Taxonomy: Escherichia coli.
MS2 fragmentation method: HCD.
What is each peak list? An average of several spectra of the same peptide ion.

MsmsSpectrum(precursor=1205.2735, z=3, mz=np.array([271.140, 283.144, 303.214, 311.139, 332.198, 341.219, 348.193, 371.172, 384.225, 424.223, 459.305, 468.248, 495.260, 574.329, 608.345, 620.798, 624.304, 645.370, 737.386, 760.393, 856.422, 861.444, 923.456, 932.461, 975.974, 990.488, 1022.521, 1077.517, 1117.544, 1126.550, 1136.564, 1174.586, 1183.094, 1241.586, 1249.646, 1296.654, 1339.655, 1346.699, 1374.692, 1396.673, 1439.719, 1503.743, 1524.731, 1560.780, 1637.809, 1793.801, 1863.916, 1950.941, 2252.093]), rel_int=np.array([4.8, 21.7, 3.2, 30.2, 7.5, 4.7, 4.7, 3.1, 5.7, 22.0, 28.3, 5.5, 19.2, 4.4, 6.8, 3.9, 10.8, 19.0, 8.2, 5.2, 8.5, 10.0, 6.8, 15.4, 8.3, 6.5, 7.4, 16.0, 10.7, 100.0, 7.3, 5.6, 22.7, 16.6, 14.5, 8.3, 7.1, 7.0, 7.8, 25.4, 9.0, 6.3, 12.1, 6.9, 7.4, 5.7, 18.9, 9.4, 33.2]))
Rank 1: YFLALEEGVNLLPGFSPELQGVYSETDADGVKR
ID confidence: 99%
Formula: C164H249N39O53
Calculated monoisotopic mass: 3612.7988 Da
Explained intensity: 89%
Cleavages seen: 26 of 32
From protein: Constitutive ornithine decarboxylase (speC, P21169)
Taxon: Escherichia coli
Peak annotations: int GVN at 271.140, a2 at 283.144, y2 at 303.214, b2 at 311.139, int FLA at 332.198, int NLL at 341.219, int GVNL at 384.225, b3 at 424.223, y4 at 459.305, int PELQ at 468.248, b4 at 495.260, y5 at 574.329, b5 at 608.345, y11^2 at 620.798, y6 at 645.370, b6 at 737.386, y7 at 760.393, y8 at 861.444, b8 at 923.456, y17^2 at 932.461, y18^2 at 975.974, y9 at 990.488, b9 at 1022.521, y10 at 1077.517, y21-18^2 at 1117.544, y21^2 at 1126.550, b10 at 1136.564, y22-17^2 at 1174.586, y22^2 at 1183.094, b11 at 1249.646, y24^2 at 1296.654, y12 at 1339.655, y26^2 at 1374.692, y13 at 1396.673, y28^2 at 1503.743, y14 at 1524.731, y15 at 1637.809, y17 at 1863.916, y18 at 1950.941, y21 at 2252.093